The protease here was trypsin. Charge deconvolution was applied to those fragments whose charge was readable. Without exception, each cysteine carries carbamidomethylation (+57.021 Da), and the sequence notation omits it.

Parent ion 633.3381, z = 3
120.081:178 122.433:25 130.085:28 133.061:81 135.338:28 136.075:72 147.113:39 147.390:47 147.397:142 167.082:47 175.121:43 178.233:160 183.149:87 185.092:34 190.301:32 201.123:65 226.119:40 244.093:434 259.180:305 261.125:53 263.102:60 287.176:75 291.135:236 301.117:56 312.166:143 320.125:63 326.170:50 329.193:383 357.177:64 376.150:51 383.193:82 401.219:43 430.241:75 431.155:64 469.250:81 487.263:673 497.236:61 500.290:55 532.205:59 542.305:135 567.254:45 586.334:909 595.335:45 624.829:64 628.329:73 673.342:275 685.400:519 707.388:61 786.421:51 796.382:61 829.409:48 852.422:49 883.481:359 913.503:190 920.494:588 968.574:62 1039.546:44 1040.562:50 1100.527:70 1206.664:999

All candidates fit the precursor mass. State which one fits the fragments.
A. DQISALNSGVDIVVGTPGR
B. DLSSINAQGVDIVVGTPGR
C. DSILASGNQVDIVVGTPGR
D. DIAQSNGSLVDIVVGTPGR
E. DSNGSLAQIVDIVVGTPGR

Candidate A, DQISALNSGVDIVVGTPGR. A count of matched b and y ions gives 12 for A, 9 for B, 8 for C, 8 for D and 8 for E.

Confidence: 0.99
Annotated peaks: y(6) (586.334), y(5) (487.263), y(7) (685.400), b(2) (244.093), y(3) (329.193), y(18)-NH3²⁺ (883.481), y(9) (913.503), y(3)-NH3 (312.166), y(5)-H2O (469.250), y(4) (430.241), b(6) (628.329), b(11) (1100.527), int IS (201.123), b(3) (357.177), b(5)-H2O (497.236), b(8) (829.409), y(1) (175.121)